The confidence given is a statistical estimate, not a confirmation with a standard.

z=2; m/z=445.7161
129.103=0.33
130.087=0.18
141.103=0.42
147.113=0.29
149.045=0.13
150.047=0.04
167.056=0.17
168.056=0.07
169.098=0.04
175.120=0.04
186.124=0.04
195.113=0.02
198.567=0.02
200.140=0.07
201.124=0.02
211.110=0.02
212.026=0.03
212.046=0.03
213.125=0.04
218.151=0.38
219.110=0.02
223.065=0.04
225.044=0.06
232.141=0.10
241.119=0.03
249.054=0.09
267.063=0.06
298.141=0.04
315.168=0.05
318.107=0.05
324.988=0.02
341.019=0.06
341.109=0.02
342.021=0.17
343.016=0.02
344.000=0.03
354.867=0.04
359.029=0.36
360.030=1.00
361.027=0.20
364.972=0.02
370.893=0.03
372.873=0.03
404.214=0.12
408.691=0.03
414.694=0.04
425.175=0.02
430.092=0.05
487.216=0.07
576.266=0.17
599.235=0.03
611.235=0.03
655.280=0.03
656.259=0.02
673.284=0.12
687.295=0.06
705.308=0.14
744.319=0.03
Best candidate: K[+57.0215]EGDGEAK
Est. probability: 0.60
Not ruled out: [+57.0215]-KEGDGEAK (confidence 0.30)
The doubt is over which residue is modified.
From protein: Succinyl-CoA:3-ketoacid coenzyme A transferase 1, mitochondrial (OXCT1, P55809)
Ion assignments, assuming the first:
| m/z | ion |
|---|---|
| 129.103 | y1-18 |
| 130.087 | y1-17 |
| 147.113 | y1 |
| 200.140 | y2-18 |
| 201.124 | y2-17 |
| 218.151 | y2 |
| 298.141 | b2-17 |
| 315.168 | b2 |
| 404.214 | y4 |
| 487.216 | b4 |
| 576.266 | y6 |
| 656.259 | b6-17 |
| 673.284 | b6 |
| 687.295 | y7-18 |
| 705.308 | y7 |
| 744.319 | b7 |

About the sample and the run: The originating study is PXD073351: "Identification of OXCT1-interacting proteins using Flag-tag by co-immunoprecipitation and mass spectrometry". Sample origin: Homo sapiens. Recorded for this sample: strain: Huh7; material: cells; extract: Flag immunoprecipitate, in-gel trypsin digest. Cleaved with trypsin. Mass spectrometer: Q Exactive HF-X. Fragmentation method: HCD.